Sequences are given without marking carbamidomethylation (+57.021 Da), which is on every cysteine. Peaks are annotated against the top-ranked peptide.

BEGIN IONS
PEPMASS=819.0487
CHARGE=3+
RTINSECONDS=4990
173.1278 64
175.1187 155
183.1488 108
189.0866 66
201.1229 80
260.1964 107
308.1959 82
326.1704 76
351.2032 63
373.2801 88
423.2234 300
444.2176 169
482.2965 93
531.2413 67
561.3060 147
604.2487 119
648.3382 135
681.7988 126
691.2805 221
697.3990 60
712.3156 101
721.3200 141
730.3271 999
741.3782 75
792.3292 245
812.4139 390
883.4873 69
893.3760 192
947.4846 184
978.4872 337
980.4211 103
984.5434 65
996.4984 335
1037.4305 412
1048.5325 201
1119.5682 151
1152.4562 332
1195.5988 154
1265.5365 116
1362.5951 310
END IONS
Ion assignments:
mz,ion
173.1278,internal IS-CO
175.1187,y1+
189.0866,internal ST
201.1229,internal IS
308.1959,internal PPL
326.1704,internal PLN(deam)
351.2032,b4-H2O+
423.2234,internal PPLN(deam)
444.2176,y4+
482.2965,b5+
604.2487,y5+
681.7988,y13++
691.2805,y6+
721.3200,y14-H2O++
730.3271,y14++
792.3292,y7+
812.4139,b8+
893.3760,y8+
978.4872,b10-H2O+
996.4984,b10+
1037.4305,y10+
1152.4562,y11+
1265.5365,y12+
1362.5951,y13+
Hits:
1. APISLSQDPSPPLN(deam)GSTTSCGPDR	0.99
Molecular formula: C101H163N29O40S
Theoretical neutral mass: 2454.1333 Da
Explained intensity: 75%
Cleavages seen: 13 of 23
Source protein: Microtubule-associated protein 1A (Map1a, Q9QYR6)
Position in protein: 2039-2062
Observed mass: 2454.124 Da
Stretches of unproven order: A1-L5, S6-D8, P9-S10, G15-S16, G21-D23

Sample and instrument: The sample was taken from Mus musculus. Recorded for this sample: material: whole brain; genotype: microglia-specific Grb2 knockout (Cx3cr1-Cre Grb2 fl/fl); health: hydrocephalus. Digestion protease: trypsin. Spectra were acquired by HCD fragmentation; the instrument was Q Exactive Plus.